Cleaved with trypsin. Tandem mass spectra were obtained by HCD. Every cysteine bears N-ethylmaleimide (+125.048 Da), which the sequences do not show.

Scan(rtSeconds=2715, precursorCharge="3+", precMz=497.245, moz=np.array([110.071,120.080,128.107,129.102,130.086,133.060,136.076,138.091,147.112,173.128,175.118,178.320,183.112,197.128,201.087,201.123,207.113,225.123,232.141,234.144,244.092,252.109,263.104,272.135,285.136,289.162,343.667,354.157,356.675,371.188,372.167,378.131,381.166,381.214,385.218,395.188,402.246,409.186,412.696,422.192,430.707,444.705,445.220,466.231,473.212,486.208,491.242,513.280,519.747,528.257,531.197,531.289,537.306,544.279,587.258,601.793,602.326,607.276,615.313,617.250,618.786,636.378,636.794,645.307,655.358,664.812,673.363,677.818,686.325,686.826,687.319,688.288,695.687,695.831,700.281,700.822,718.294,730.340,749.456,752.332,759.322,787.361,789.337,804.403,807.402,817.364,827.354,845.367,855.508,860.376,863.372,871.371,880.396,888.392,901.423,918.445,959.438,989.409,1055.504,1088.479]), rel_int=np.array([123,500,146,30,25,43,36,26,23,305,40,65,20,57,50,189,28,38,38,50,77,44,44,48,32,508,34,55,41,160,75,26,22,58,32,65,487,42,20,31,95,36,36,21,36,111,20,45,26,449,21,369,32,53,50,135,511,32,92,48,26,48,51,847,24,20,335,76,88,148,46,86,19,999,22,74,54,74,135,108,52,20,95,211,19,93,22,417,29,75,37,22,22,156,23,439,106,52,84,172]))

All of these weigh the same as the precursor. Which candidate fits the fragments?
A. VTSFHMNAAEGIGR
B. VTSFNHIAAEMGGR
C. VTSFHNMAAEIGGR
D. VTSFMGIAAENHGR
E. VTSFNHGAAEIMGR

C, i.e. VTSFHNMAAEIGGR. The matched b and y ions number 19 for A, 12 for B, 22 for C, 9 for D and 11 for E.

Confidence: near certain
Explained peaks: immonium H 110.07; immonium F 120.08; a(2) 173.13; y(1) 175.12; b(2)-18 183.11; int(AE) 201.09; b(2) 201.12; y(2) 232.14; int(HN) 252.11; y(3)-17 272.14; int(FH) 285.14; y(3) 289.16; b(6)^2 343.67; int(SFH-18) 354.16; int(SFH) 372.17; y(4)-17 385.22; y(4) 402.25; b(7)^2 409.19; b(8)^2 444.71; int(TSFH) 473.21; int(SFHN) 486.21; p-18^3 491.24; y(5)-18 513.28; y(10)-17^2 519.75; y(10)^2 528.26; y(5) 531.29; y(11)^2 601.79; y(6) 602.33; y(12)-17^2 636.79; y(12)^2 645.31; y(7)-18 655.36; y(7) 673.36; b(6) 686.33; y(13)-18^2 686.83; y(13)-17^2 687.32; y(13)^2 695.83; y(8) 804.40; b(7) 817.36; b(8)-17 871.37; y(9)-17 901.42; y(9) 918.45; b(9) 959.44; y(10) 1055.50; b(10) 1088.48